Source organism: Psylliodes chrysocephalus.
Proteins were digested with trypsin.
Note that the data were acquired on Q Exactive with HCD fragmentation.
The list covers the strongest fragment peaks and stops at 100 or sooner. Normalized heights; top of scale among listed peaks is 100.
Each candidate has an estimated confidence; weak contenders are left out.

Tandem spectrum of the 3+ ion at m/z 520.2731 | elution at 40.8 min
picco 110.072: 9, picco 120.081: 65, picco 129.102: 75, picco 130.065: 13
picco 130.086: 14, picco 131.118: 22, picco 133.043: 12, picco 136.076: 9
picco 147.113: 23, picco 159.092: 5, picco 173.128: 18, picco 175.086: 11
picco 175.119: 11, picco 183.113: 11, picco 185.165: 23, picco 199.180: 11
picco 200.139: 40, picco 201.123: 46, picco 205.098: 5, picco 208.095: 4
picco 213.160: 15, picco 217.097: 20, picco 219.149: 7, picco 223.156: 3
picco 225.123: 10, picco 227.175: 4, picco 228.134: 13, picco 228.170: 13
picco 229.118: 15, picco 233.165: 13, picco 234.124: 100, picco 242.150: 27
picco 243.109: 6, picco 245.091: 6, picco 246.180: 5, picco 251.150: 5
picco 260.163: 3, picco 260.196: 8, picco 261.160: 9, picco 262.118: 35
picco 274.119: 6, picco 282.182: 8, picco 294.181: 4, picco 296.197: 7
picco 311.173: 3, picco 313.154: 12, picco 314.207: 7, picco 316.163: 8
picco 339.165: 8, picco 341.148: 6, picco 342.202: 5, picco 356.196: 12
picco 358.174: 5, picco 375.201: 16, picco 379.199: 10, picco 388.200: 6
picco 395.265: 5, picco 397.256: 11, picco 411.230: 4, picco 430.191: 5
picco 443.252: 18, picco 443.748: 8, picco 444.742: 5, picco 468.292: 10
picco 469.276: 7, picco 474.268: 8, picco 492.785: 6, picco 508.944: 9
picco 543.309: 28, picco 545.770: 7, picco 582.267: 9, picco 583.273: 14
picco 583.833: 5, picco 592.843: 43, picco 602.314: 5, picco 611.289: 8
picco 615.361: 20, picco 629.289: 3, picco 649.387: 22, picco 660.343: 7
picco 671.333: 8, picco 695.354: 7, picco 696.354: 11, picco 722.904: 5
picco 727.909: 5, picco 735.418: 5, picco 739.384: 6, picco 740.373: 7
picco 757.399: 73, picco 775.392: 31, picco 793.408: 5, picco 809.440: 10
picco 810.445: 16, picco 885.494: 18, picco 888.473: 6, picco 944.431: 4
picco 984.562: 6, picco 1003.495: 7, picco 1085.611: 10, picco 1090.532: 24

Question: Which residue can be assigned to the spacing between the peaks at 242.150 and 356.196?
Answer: With a residue mass of 114.043, asparagine (N) matches the gap of 114.046.

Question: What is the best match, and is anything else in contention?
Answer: LQNISDIC(+57.02)FAHIK (prob. 99%)

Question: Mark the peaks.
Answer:
m/z 147.113: y1
m/z 260.196: y2
m/z 397.256: y3
m/z 468.292: y4
m/z 615.361: y5
m/z 775.392: y6
m/z 388.200: y6^2
m/z 888.473: y7
m/z 444.742: y7^2
m/z 1003.495: y8
m/z 1090.532: y9
m/z 545.770: y9^2
m/z 602.314: y10^2
m/z 242.150: b2
m/z 356.196: b3
m/z 469.276: b4
m/z 671.333: b6
m/z 129.102: y1-H2O
m/z 130.086: y1-NH3
m/z 225.123: b2-NH3
m/z 339.165: b3-NH3
m/z 430.191: int NISD
m/z 110.072: immonium H
m/z 120.081: immonium F
m/z 133.043: immonium C(cam)

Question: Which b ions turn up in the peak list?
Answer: b2, b3, b4 and b6.

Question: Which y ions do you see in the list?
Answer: y1, y2, y3, y4, y5, y6, y7, y8, y9 and y10.

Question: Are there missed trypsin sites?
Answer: No.

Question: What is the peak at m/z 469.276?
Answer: At m/z 469.276: b4, corresponding to the first 4 residues (LQNI), charge 1+.